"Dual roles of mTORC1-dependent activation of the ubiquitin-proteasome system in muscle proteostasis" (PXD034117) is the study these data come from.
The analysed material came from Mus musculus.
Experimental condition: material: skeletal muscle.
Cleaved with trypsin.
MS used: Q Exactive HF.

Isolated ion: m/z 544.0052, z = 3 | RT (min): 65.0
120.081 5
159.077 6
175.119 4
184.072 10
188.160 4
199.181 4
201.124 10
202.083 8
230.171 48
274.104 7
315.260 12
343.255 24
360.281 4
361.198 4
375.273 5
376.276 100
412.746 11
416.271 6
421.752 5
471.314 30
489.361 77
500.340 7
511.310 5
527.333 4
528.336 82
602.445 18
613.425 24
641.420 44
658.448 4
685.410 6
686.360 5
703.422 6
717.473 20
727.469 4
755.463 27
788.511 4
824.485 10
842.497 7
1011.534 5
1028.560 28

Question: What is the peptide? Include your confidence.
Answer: {"[TMT6plex]-LQGLNSADLLK[TMT6plex]": "high, 99%"}

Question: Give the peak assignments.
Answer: 159.08 (int SA) | 184.07 (int NS-H2O) | 202.08 (int NS) | 230.17 (tag ion) | 274.10 (int SAD) | 315.26 (a1) | 343.26 (b1) | 376.28 (y1) | 471.31 (b2) | 489.36 (y2) | 500.34 (a3) | 511.31 (b3-NH3) | 528.34 (b3) | 602.45 (y3) | 613.43 (a4) | 641.42 (b4) | 717.47 (y4) | 727.47 (a5) | 755.46 (b5) | 788.51 (y5) | 824.49 (b6-H2O) | 842.50 (b6) | 1011.53 (b8-NH3) | 1028.56 (b8)

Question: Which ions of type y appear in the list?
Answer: y1, y2, y3, y4 and y5.